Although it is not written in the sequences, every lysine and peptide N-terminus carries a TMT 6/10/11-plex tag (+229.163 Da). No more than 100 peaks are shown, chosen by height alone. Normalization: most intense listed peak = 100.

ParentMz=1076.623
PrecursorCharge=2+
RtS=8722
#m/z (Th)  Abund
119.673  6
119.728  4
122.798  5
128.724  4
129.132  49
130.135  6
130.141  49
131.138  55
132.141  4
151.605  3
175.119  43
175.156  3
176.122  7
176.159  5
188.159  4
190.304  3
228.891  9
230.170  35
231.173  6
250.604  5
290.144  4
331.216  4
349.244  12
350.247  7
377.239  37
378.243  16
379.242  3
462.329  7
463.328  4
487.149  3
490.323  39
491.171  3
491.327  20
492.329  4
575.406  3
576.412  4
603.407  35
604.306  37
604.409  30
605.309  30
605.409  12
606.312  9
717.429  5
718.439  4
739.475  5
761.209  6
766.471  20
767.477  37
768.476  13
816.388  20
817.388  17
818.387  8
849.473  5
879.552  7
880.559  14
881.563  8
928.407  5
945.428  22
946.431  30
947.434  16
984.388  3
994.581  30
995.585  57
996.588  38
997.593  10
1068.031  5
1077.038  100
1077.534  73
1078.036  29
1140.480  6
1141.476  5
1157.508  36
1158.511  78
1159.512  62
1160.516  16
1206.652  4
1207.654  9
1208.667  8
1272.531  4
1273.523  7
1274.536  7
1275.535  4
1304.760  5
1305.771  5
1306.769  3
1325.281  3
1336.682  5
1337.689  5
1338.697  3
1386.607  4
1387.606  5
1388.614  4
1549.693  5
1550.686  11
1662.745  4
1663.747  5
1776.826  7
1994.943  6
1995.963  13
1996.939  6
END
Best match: TLTATMPVYLNALTGK
Reliability: probable, 90%
Formula: C92[13C]8H168N20[15N]2O27S
Share of listed intensity explained: 16%
Protein match: Protein translocase subunit SecA (secA, A0AAP8J252)
Measured neutral mass: 2151.231 Da
Ions assigned: [(129.132, "tag reporter"), (130.135, "tag reporter"), (130.141, "tag reporter"), (131.138, "tag reporter"), (132.141, "tag reporter 13C"), (230.170, "whole tag"), (231.173, "whole tag 13C"), (331.216, "b1"), (717.429, "b5"), (718.439, "b5 13C"), (1207.654, "b9"), (1208.667, "b9 13C"), (1304.760, "y10"), (1305.771, "y10 13C"), (1306.769, "y10 13C2")]

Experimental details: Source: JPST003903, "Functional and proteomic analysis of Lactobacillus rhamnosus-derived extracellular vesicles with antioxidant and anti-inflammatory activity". The sample was prepared from Lacticaseibacillus rhamnosus. The study compares the proteomes of naturally secreted extracellular vesicles (EVs) and artificially generated cell-derived vesicles (CDVs) from a water kefir isolate of Lactobacillus rhamnosus. The vesicle types were also compared in antioxidant and anti-inflammatory cell assays. Six samples were TMT 6-plex labelled and pooled into one LC-MS/MS run. Conditions of this sample: strain: BS-Pro-8 (KCTC 15876BP); material: bacterial vesicles (extracellular vesicles and cell-derived vesicles, pooled); method: TMT 6-plex, nano-LC C18, Orbitrap Exploris 480; tmt channels: extracellular vesicles and cell-derived vesicles. Protease: trypsin. The data were collected using HCD fragmentation.